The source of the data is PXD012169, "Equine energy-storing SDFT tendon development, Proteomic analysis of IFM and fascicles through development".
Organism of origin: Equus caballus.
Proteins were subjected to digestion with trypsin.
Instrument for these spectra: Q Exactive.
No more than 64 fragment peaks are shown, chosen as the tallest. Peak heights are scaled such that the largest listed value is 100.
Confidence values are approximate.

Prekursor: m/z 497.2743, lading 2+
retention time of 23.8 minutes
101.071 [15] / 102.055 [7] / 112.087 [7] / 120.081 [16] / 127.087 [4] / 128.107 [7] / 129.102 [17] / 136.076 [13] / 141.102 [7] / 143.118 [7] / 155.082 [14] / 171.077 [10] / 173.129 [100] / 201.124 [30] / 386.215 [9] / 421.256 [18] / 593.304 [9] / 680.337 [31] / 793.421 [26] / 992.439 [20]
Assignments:
  421.256 y3
  593.304 y5
  680.337 y6
  793.421 y7
  201.124 b2
  173.129 a2
  112.087 imm. R-NH3
  120.081 imm. F
Candidates:
1. TVLSGDFVR (0.98)
Modifications: none
Molecular formula: C44H72N12O14
Monoisotopic mass: 992.5291 Da
Precursor mass error: +5.0 ppm
Matched intensity: 65%
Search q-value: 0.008
Protein match: peptidylprolyl isomerase (FKBP9, F7CXW7)
Neutral mass: 992.534 Da
Order not shown by the fragments: T1-V2, G5-D6, F7-R9